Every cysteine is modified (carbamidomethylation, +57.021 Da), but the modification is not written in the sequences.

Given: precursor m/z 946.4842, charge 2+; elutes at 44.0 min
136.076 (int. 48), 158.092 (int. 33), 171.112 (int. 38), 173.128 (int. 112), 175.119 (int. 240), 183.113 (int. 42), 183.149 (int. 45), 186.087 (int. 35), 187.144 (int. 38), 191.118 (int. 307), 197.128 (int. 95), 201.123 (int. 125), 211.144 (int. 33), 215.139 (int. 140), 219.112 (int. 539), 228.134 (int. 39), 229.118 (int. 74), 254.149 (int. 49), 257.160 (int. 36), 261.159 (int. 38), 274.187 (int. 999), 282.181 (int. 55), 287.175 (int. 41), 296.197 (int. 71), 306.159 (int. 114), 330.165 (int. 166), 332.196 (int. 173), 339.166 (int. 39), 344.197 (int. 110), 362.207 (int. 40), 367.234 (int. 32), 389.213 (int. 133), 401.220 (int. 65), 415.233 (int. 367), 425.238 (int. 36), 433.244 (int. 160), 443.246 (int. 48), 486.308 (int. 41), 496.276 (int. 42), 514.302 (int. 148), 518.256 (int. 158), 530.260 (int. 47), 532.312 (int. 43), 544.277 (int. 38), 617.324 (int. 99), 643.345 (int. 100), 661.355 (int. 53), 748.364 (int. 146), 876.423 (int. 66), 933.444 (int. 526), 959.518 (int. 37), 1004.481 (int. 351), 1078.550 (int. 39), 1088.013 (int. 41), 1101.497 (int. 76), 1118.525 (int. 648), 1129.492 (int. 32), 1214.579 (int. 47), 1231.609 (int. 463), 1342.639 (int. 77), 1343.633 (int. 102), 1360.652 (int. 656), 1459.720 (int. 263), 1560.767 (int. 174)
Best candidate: AFLTVELNAGQMVEDVR
P(correct): 99%
Mods: none | Precursor error: +1.5 ppm | Matched intensity: 90% | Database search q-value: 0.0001 | Source protein: Pyruvate flavodoxin/ferredoxin oxidoreductase domain protein (Cthe_0866, A3DDS1) | Protein positions: 295-311 | Organism: Acetivibrio thermocellus
Peak labels: 158.092 is y(1)-NH3; 173.128 is int(TV-CO); 175.119 is y(1); 183.113 is int(TV-H2O); 186.087 is int(NA); 187.144 is int(LT-CO); 191.118 is a(2); 197.128 is int(LT-H2O); 201.123 is int(TV); 215.139 is int(LT); 219.112 is b(2); 228.134 is int(LN); 229.118 is int(VE); 257.160 is y(2)-NH3; 261.159 is int(FL); 274.187 is y(2); 330.165 is int(TVE); 332.196 is b(3); 344.197 is int(FLT-H2O); 362.207 is int(FLT); 389.213 is y(3); 415.233 is b(4)-H2O; 433.244 is b(4); 443.246 is int(LTVE); 514.302 is b(5)-H2O; 518.256 is y(4); 532.312 is b(5); 617.324 is y(5); 643.345 is b(6)-H2O; 661.355 is b(6); 748.364 is y(6); 876.423 is y(7); 933.444 is y(8); 959.518 is b(9); 1004.481 is y(9); 1101.497 is y(10)-NH3; 1118.525 is y(10); 1214.579 is y(11)-NH3; 1231.609 is y(11); 1342.639 is y(12)-H2O; 1343.633 is y(12)-NH3; 1360.652 is y(12); 1459.720 is y(13); 1560.767 is y(14)

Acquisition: Sample details: organism: SEM1b microbial consortium (Ruminiclostridium thermocellum, Coprothermobacter proteolyticus, Methanothermobacter thermautotrophicus and others); material: cells from culture; medium: spruce cellulose medium; time: 13 h. Digestion enzyme: trypsin. Instrument: Q Exactive (fragmentation by HCD).